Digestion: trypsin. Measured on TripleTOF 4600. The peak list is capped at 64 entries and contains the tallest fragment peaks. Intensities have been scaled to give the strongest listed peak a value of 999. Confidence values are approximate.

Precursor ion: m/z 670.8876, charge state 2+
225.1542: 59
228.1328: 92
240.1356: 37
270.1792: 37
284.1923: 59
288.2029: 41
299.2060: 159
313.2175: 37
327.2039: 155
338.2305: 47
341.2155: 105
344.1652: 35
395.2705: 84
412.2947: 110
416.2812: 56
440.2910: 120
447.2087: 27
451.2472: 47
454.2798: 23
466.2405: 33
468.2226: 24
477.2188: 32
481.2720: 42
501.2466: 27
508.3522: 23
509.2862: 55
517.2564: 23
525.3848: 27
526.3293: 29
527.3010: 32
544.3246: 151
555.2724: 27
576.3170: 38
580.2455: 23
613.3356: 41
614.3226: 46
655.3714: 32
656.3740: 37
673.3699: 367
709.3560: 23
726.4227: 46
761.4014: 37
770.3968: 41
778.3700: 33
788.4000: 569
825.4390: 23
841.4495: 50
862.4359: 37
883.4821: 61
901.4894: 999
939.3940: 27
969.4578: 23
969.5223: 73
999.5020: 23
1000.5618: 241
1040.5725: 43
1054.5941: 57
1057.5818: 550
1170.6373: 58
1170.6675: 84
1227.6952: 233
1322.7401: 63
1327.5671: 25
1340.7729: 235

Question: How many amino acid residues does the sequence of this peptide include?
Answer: Residues: 12.

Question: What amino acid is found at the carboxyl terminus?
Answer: R (arginine).

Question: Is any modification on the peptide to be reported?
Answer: None.

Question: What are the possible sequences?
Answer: IGLGVLDEQQLR (0.99)

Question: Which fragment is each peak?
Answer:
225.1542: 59 n/a
228.1328: 92 n/a
240.1356: 37 n/a
270.1792: 37 n/a
284.1923: 59 b3
288.2029: 41 y2
299.2060: 159 n/a
313.2175: 37 n/a
327.2039: 155 int GLGV
338.2305: 47 n/a
341.2155: 105 b4
344.1652: 35 n/a
395.2705: 84 n/a
412.2947: 110 a5
416.2812: 56 n/a
440.2910: 120 b5
447.2087: 27 n/a
451.2472: 47 y7++
454.2798: 23 n/a
466.2405: 33 n/a
468.2226: 24 n/a
477.2188: 32 n/a
481.2720: 42 n/a
501.2466: 27 n/a
508.3522: 23 n/a
509.2862: 55 n/a
517.2564: 23 n/a
525.3848: 27 n/a
526.3293: 29 n/a
527.3010: 32 y4-NH3
544.3246: 151 y4
555.2724: 27 n/a
576.3170: 38 n/a
580.2455: 23 n/a
613.3356: 41 n/a
614.3226: 46 n/a
655.3714: 32 y5-H2O
656.3740: 37 n/a
673.3699: 367 y5
709.3560: 23 n/a
726.4227: 46 n/a
761.4014: 37 n/a
770.3968: 41 y6-H2O
778.3700: 33 n/a
788.4000: 569 y6
825.4390: 23 n/a
841.4495: 50 n/a
862.4359: 37 n/a
883.4821: 61 y7-H2O
901.4894: 999 y7
939.3940: 27 n/a
969.4578: 23 n/a
969.5223: 73 n/a
999.5020: 23 n/a
1000.5618: 241 y8
1040.5725: 43 n/a
1054.5941: 57 n/a
1057.5818: 550 y9
1170.6373: 58 y10
1170.6675: 84 n/a
1227.6952: 233 y11
1322.7401: 63 n/a
1327.5671: 25 n/a
1340.7729: 235 precursor

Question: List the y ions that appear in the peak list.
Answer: y2, y4, y5, y6, y7, y8, y9, y10 and y11.

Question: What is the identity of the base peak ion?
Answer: The ion y7 gives the peak at m/z 901.4894; it corresponds to the last 7 residues (LDEQQLR), charge 1+.

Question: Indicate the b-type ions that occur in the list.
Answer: b3, b4 and b5.

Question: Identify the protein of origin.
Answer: 28S ribosomal protein S30, mitochondrial (XELAEV_18010981mg, A0A974I1S4), residues 138 to 149 (not unique: other genes encoding it, 2).